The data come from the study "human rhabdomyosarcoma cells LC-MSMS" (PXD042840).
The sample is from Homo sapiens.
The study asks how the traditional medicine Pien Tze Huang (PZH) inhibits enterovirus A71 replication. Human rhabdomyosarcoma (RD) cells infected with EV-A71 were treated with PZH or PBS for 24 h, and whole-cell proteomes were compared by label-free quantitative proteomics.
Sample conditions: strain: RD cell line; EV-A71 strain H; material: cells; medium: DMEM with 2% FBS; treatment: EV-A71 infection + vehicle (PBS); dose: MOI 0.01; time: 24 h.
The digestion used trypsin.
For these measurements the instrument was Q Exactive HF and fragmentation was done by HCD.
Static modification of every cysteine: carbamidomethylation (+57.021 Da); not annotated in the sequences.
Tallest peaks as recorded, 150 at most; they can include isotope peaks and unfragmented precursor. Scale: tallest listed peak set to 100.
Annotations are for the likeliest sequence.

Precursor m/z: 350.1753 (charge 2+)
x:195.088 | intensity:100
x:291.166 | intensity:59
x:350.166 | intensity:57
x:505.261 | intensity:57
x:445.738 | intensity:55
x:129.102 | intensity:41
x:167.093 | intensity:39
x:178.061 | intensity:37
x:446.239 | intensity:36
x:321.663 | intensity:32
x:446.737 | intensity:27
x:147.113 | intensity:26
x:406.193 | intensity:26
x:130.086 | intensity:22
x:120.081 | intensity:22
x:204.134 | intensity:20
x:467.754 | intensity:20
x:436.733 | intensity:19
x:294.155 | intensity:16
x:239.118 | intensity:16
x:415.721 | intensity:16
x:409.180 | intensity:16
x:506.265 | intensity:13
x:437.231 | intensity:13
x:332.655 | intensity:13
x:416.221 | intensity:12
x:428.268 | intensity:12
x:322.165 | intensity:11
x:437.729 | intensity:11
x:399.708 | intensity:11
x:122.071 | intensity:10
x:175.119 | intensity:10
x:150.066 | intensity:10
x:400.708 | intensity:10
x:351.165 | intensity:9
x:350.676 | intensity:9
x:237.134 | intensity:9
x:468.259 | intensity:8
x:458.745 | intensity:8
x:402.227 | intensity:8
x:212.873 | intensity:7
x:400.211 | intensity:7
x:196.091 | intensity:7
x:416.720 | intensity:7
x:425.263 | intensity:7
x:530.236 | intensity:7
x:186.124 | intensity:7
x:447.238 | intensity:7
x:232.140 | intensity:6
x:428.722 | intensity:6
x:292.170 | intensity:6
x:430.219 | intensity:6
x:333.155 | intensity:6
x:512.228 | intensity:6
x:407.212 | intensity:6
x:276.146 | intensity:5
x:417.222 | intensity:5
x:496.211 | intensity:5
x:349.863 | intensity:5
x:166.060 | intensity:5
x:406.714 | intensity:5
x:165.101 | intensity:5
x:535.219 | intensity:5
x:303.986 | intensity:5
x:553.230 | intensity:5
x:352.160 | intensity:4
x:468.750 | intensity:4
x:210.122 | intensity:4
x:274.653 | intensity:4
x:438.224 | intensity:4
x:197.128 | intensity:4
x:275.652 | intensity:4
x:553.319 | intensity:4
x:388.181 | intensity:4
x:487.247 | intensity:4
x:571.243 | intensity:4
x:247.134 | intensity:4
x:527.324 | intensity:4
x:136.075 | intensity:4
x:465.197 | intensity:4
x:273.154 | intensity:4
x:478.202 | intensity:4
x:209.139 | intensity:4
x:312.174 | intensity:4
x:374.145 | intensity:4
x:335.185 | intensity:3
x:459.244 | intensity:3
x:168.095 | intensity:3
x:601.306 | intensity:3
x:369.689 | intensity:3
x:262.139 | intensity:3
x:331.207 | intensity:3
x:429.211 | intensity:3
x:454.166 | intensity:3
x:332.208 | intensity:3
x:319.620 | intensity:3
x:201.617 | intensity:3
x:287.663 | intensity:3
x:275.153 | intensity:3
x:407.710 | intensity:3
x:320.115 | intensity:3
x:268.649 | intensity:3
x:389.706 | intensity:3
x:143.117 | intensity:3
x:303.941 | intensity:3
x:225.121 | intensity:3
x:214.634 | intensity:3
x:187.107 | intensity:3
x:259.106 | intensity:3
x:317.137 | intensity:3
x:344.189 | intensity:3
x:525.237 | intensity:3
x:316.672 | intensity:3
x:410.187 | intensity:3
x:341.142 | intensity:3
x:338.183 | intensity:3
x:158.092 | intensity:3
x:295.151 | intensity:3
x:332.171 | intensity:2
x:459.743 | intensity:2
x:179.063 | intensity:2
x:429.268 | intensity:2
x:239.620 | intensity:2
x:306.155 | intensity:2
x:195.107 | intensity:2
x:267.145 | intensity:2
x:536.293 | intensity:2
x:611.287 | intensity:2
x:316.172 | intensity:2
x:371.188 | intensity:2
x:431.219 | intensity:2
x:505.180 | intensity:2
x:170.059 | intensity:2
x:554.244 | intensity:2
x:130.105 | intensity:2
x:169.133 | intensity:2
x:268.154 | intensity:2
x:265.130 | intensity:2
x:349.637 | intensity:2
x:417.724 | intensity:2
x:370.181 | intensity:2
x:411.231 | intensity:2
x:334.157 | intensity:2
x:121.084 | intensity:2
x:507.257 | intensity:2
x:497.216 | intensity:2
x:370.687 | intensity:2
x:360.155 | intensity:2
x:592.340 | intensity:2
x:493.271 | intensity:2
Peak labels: 147.113 -> y1, 204.134 -> y2, 291.166 -> y3, 406.193 -> y4, 505.261 -> y5, 321.663 -> y6++, 195.088 -> b2, 294.155 -> b3, 409.180 -> b4, 496.211 -> b5, 129.102 -> y1-H2O, 130.086 -> y1-NH3, 186.124 -> y2-H2O, 187.107 -> y2-NH3, 273.154 -> y3-H2O, 388.181 -> y4-H2O, 487.247 -> y5-H2O, 276.146 -> b3-H2O, 478.202 -> b5-H2O, 167.093 -> a2, 209.139 -> internal-HV-CO, 237.134 -> internal-HV, 352.160 -> internal-HVD, 130.105 -> y1-H2O M+1, 168.095 -> a2 M+1, 196.091 -> b2 M+1, 292.170 -> y3 M+1, 322.165 -> y6++ M+1, 410.187 -> b4 M+1, 497.216 -> b5 M+1, 506.265 -> y5 M+1
Peptide call: GHVDSGK
Match confidence: confident
Calculated mass: 698.3348 Da; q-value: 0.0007; Observed mass: 698.336 Da; Stretches of unproven order: none